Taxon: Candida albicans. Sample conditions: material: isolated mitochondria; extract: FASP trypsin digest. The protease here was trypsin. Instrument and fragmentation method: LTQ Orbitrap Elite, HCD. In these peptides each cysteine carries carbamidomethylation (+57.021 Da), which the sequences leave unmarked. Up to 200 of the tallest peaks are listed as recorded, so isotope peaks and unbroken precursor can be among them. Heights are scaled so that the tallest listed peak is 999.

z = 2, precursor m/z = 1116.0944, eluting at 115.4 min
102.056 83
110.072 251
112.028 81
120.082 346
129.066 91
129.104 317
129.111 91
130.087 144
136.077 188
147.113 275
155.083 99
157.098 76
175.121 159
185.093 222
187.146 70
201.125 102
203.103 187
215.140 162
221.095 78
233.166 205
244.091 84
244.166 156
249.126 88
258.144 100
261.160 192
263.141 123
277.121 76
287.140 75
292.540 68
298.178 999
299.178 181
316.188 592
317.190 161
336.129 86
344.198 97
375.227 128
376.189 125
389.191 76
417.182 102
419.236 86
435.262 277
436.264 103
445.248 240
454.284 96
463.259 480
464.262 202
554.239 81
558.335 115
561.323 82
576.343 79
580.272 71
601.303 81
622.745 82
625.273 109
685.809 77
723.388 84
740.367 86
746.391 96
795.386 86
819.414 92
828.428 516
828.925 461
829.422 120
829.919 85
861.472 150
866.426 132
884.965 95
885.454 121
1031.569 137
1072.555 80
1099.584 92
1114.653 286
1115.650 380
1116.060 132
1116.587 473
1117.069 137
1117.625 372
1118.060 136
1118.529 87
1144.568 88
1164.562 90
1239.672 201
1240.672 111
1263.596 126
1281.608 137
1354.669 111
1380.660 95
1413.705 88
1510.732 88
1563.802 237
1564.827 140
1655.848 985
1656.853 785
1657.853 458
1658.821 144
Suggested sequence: TTLFIPGFDHAGIATQSVVEK
Match probability: 99%
Modified residues: none
Matched intensity: 62%
Cleavages seen: 10 of 20
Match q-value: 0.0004
Species: Candida albicans
Neutral mass: 2230.174 Da
Order not fixed by the main ion series: P6-D9, H10-A11, G12-I13, A14-Q16, S17-V18, V19-E20
What each peak is:
m/z 147.113: y1
m/z 375.227: y3
m/z 561.323: y5
m/z 861.472: y8
m/z 1031.569: y10
m/z 1239.672: y12
m/z 1655.848: y16
m/z 828.428: y16^2
m/z 884.965: y17^2
m/z 203.103: b2
m/z 316.188: b3
m/z 463.259: b4
m/z 576.343: b5
m/z 129.104: y1-H2O
m/z 130.087: y1-NH3
m/z 258.144: y2-H2O
m/z 819.414: y16-H2O^2
m/z 185.093: b2-H2O
m/z 298.178: b3-H2O
m/z 445.248: b4-H2O
m/z 558.335: b5-H2O
m/z 435.262: a4
m/z 129.066: int AG
m/z 155.083: int PG
m/z 187.146: int TL-CO
m/z 215.140: int TL
m/z 233.166: int LF-CO
m/z 261.160: int LF
m/z 554.239: int PGFDH
m/z 625.273: int PGFDHA
m/z 102.056: Imm-E
m/z 110.072: Imm-H
m/z 120.082: Imm-F
m/z 299.178: b3-H2O isotope
m/z 317.190: b3 isotope
m/z 436.264: a4 isotope
m/z 464.262: b4 isotope
m/z 828.925: y16^2 isotope
m/z 829.422: y16^2 2nd isotope
m/z 829.919: y16^2 3rd isotope
m/z 1240.672: y12 isotope
m/z 1656.853: y16 isotope
m/z 1657.853: y16 2nd isotope